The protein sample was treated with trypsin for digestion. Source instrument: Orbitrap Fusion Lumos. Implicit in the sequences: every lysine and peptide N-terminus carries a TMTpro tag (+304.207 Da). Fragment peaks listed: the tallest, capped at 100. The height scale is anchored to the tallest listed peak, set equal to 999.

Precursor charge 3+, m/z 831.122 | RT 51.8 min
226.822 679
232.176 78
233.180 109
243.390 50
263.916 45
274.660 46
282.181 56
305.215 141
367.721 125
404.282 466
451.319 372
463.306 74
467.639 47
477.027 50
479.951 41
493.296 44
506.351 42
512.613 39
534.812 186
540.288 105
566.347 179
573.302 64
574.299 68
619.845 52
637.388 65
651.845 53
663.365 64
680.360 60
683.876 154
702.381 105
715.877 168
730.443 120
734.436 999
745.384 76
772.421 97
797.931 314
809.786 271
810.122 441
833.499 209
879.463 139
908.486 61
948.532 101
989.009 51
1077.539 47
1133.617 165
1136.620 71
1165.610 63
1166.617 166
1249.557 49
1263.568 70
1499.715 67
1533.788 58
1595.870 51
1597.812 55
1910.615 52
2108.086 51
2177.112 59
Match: SEKDSM(ox)GAIDVPADK (very strong)
Chemical formula: C88[13C]21H182N20[15N]6O36S
Monoisotopic mass: 2490.3457 Da
Share of listed intensity explained: 47%
Cleavages seen: 10 of 14
Residues the ladder does not order: S1-D4, S5-M6
Assigned peaks:
734.436: y4
810.122: p-CH4SO^3+ iso1
451.319: y1
809.786: p-CH4SO^3+
833.499: y5
534.812: b4^2+
566.347: y2
715.877: b8^2+
305.215: cleaved tag
879.463: b11^2+
367.721: y4^2+
948.532: y6
772.421: b9^2+
637.388: y3
680.360: b7^2+
651.845: b6^2+
493.296: a2